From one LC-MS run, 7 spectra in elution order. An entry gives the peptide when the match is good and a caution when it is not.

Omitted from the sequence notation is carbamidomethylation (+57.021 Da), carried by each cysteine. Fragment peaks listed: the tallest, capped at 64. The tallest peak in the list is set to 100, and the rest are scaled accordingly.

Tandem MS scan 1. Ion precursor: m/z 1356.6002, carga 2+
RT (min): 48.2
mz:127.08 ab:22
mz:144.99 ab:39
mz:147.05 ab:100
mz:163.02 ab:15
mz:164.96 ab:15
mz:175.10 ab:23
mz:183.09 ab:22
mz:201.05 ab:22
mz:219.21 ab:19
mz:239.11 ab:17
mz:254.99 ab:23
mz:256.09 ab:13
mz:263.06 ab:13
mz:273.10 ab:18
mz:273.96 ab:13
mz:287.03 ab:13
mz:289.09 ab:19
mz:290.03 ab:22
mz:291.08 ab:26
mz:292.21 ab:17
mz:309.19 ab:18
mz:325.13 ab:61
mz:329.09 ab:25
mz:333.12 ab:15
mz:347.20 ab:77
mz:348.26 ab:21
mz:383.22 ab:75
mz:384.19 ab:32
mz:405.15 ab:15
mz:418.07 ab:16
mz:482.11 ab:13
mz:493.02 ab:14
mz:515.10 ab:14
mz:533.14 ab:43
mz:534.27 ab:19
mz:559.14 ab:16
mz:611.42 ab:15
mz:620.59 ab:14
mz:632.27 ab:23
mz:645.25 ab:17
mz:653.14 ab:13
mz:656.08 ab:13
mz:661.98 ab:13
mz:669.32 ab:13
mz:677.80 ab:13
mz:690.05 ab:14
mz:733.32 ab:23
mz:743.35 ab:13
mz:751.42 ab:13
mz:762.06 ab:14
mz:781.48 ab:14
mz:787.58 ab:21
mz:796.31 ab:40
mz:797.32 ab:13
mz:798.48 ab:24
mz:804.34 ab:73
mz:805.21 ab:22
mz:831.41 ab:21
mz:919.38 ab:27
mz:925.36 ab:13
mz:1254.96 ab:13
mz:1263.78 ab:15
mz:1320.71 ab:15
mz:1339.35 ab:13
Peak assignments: y1 = 175.10, y3 = 405.15, y4 = 533.14, y5 = 632.27, y6 = 733.32, y7 = 804.34, y8 = 919.38, y12 = 1320.71, y23 2+ = 1263.78, b3 = 347.20, y2-NH3 = 287.03, b3-H2O = 329.09, y4 isotope = 534.27, y7 isotope = 805.21
Assignment: SVCEQGTSTAEQNSGKQ(+0.98)DATVQTER 60%; SVCEQGTSTAEQN(+0.98)SGKQDATVQTER 10%; SVCEQGTSTAEQ(+0.98)NSGKQDATVQTER 10%; SVCEQ(+0.98)GTSTAEQNSGKQDATVQTER 10%

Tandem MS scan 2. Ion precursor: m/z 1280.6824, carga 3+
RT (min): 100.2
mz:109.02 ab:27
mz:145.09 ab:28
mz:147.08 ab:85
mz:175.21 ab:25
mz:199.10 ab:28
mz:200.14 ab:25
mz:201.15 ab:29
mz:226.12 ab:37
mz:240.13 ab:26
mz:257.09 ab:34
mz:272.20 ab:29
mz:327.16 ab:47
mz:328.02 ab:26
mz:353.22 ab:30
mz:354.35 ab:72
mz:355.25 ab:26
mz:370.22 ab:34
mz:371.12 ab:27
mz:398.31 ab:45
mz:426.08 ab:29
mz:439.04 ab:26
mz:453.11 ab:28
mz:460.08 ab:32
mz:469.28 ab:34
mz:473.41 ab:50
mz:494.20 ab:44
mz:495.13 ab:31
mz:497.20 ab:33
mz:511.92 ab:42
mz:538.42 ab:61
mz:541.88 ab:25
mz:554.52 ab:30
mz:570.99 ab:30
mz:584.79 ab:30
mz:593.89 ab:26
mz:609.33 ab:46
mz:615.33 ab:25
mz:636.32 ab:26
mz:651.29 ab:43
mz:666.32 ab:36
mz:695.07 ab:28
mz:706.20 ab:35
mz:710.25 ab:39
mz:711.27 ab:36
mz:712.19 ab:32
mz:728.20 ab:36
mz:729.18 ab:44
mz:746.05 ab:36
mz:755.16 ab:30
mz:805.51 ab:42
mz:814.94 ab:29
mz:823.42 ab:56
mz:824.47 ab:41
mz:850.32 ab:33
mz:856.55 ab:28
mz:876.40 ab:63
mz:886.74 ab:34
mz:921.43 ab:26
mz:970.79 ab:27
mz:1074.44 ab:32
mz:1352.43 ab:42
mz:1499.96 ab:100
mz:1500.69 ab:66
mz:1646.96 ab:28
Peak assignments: y1 = 175.21, y2 2+ = 145.09, y7 = 876.40, y7 2+ = 439.04, y9 = 1074.44, y14 = 1646.96, y26 2+ = 1499.96, b2 = 199.10, b3 = 327.16, b4 = 398.31, b5 = 469.28, b8 = 728.20, b9-H2O = 823.42, b10-NH3 = 921.43
Assignment: VVQAASATLPTVPQKPSQNFQIQTTEPTPTQVYIR as its M+1 isotope 90%
Share of listed intensity explained: 24%
Bond coverage: 11 of 34

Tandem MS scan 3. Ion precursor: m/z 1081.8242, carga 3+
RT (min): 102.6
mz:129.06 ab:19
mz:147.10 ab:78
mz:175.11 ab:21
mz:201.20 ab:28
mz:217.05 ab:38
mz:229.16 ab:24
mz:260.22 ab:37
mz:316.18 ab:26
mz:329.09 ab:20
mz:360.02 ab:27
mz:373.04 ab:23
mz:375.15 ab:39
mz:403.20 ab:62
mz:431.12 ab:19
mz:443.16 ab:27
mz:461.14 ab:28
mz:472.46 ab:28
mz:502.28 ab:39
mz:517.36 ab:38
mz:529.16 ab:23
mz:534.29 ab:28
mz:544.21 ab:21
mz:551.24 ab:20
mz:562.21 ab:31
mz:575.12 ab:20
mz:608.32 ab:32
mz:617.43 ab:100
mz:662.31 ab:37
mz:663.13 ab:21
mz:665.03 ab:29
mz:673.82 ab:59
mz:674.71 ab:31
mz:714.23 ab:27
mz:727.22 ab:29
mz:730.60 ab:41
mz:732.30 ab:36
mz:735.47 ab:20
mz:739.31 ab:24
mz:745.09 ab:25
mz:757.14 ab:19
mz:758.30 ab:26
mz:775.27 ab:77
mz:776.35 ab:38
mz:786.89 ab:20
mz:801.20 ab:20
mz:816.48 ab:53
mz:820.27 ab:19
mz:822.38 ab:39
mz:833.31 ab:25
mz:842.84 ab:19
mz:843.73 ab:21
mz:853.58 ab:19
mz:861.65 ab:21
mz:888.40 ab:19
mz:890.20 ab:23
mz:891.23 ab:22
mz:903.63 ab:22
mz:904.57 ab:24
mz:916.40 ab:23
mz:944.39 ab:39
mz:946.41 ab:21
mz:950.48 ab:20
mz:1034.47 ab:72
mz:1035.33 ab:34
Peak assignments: y1 = 147.10, y2 = 260.22, y3 = 375.15, y6 = 662.31, y7 = 822.38, y9 = 1034.47, b4 = 403.20, b5 = 502.28, b8 = 816.48, b9 = 944.39, b12 2+ = 617.43, b13 2+ = 673.82, b14 2+ = 739.31, b16 2+ = 853.58, y1-H2O = 129.06, b7-H2O = 727.22, b15-H2O 2+ = 786.89, a9 = 916.40, y9 isotope = 1035.33
Assignment: ADTDVDKAQSSDLMLDTSSLDPDCSSIDIK as its M+1 isotope 99%
Share of listed intensity explained: 41%
Bond coverage: 14 of 29

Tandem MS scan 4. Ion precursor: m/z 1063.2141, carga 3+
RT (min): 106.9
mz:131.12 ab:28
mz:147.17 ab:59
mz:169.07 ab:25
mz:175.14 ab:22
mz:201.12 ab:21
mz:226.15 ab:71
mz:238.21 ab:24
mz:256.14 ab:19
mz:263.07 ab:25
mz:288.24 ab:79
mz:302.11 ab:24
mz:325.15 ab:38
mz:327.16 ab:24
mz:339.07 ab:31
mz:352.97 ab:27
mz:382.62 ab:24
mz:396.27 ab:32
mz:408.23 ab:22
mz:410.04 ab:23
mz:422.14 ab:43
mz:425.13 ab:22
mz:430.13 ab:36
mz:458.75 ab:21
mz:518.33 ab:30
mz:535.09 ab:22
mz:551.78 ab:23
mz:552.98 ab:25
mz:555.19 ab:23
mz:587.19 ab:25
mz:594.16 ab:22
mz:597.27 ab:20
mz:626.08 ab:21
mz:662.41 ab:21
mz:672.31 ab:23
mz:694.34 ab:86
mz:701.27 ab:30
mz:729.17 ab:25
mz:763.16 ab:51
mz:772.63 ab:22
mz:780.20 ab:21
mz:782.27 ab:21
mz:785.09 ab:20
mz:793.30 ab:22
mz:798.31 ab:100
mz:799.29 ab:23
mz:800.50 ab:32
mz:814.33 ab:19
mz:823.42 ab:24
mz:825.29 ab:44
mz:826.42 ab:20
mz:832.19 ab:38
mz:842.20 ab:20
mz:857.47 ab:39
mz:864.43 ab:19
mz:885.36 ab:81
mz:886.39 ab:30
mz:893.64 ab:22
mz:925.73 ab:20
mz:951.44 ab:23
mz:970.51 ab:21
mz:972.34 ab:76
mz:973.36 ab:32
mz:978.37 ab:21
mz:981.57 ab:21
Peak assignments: y1 = 175.14, y2 = 288.24, y5 = 587.19, y6 = 701.27, y7 = 798.31, y8 = 885.36, y9 = 972.34, b8 = 793.30, b17 2+ = 832.19, y7 isotope = 799.29, y8 isotope = 886.39, y9 isotope = 973.36
Assignment: TSSPALVHTLDDVPSAAPQLTLSSPNPSDIR as its M+1 isotope 90%
Share of listed intensity explained: 28%
Bond coverage: 9 of 30

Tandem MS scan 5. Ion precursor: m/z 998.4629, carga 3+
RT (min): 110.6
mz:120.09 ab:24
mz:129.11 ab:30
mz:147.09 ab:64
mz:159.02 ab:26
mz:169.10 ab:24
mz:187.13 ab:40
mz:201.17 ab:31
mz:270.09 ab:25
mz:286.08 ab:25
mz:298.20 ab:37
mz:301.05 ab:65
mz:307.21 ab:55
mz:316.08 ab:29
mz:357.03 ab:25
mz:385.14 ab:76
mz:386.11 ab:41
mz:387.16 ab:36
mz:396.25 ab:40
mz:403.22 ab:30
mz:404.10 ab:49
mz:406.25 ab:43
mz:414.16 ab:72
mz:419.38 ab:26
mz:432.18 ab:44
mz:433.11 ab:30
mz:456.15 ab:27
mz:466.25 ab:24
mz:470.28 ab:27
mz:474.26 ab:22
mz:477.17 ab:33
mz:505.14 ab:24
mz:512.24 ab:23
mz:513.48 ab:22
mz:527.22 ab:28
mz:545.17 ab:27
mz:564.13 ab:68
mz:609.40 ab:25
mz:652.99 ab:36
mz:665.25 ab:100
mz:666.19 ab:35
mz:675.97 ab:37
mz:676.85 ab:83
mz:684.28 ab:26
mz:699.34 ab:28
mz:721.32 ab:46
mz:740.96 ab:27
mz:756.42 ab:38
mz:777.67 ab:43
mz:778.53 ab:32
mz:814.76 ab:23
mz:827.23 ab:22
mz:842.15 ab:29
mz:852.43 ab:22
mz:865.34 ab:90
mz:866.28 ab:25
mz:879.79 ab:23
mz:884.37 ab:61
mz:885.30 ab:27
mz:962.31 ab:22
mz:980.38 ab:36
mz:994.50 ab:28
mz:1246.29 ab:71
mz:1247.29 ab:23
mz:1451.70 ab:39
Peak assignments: y1 = 147.09, y2 = 307.21, y4 = 477.17, y5 = 564.13, y6 = 665.25, y8 = 865.34, y9 = 994.50, y23 2+ = 1246.29, b2 = 187.13, b3 = 316.08, b4 = 403.22, y1-H2O = 129.11, b2-H2O = 169.10, b4-H2O = 385.14, a2 = 159.02, a5 = 474.26, b16-H2O 2+ or b16-NH3 2+ = 827.23, immonium F = 120.09, y6 isotope = 666.19, y8 isotope = 866.28
Assignment: VSESVADDSSSRDSFTQSLESLTSGLCK as its M+1 isotope 90%
Share of listed intensity explained: 37%
Bond coverage: 11 of 27

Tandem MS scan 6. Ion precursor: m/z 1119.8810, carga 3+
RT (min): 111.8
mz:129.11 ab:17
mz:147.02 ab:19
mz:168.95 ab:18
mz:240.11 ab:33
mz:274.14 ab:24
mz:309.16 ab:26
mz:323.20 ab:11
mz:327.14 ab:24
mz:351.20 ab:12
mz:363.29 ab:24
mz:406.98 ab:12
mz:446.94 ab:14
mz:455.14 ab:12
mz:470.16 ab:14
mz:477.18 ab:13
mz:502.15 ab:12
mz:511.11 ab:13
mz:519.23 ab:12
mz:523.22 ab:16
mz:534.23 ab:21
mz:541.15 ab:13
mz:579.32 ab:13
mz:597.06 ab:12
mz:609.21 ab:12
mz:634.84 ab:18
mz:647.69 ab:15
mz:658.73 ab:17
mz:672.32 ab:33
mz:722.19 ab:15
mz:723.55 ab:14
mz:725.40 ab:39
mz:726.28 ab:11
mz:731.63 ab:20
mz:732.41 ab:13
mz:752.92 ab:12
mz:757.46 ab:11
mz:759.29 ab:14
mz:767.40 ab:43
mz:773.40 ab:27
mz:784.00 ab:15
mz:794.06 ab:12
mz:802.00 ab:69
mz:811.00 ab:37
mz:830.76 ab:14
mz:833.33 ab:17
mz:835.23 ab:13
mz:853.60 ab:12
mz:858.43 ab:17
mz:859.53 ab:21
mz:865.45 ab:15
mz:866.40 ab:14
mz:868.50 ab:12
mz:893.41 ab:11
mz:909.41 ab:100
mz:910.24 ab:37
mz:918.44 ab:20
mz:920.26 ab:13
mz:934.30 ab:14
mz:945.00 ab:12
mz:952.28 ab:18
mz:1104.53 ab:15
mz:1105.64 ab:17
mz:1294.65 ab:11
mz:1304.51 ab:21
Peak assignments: y6 = 672.32, y7 = 773.40, y8 = 920.26, y10 = 1104.53, y12 = 1304.51, b9 = 865.45, b10 = 952.28, b14 2+ = 647.69, b17 2+ = 767.40, b18 2+ = 811.00, b10-H2O = 934.30, b18-H2O 2+ = 802.00, b19-H2O 2+ = 858.43, a6 = 609.21, b20-NH3 2+ or b20-H2O 2+ = 909.41, b14 or y26-H2O 2+ = 1294.65
Assignment: SPAPM(+15.99)HGGNSSSPAPAASITSMLSPSFTPTSVIR as its M+1 isotope 70%; SP(+15.99)APMHGGNSSSPAPAASITSMLSPSFTPTSVIR as its M+1 isotope 10%; SPAP(+15.99)MHGGNSSSPAPAASITSMLSPSFTPTSVIR as its M+1 isotope 10%

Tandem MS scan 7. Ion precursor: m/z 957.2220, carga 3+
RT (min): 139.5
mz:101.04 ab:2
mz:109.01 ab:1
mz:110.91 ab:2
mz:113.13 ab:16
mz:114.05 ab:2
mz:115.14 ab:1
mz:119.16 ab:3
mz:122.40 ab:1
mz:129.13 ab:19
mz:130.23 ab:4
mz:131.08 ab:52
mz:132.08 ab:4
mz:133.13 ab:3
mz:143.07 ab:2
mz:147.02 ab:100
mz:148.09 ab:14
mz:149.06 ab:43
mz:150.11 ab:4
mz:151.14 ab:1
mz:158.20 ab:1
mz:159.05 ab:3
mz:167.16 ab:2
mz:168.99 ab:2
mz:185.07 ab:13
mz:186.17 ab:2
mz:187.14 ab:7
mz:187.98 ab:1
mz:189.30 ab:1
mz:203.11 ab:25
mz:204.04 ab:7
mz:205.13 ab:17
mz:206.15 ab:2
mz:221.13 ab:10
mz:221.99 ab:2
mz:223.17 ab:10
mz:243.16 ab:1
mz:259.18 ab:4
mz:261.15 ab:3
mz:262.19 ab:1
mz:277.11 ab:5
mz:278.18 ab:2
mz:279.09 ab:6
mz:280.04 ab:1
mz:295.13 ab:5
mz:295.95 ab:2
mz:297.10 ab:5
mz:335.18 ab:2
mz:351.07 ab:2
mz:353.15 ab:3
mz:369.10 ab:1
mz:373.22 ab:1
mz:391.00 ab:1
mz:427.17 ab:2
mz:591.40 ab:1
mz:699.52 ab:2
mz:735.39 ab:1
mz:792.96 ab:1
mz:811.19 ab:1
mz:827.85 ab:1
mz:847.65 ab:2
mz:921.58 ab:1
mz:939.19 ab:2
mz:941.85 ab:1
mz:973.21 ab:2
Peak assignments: none
Assignment: unknown

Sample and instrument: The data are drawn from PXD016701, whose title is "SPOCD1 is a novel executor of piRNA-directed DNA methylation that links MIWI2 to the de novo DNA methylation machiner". In terms of species, the sample is from Mus musculus. The study asks how the piRNA-guided protein MIWI2 directs de novo DNA methylation of young transposable elements in male foetal germ cells. Anti-HA affinity purifications from foetal testes of mice carrying HA-tagged SPOCD1 were compared with the same purification from wild-type testes to find SPOCD1-associated proteins, with lysates treated with benzonase. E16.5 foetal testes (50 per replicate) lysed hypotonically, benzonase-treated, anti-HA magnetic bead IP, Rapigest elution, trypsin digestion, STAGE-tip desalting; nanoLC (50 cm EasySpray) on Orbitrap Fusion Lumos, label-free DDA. The sample was digested using trypsin. Acquisition: HCD on Orbitrap Fusion Lumos. Expect fragment mass errors of up to 0.5 m/z.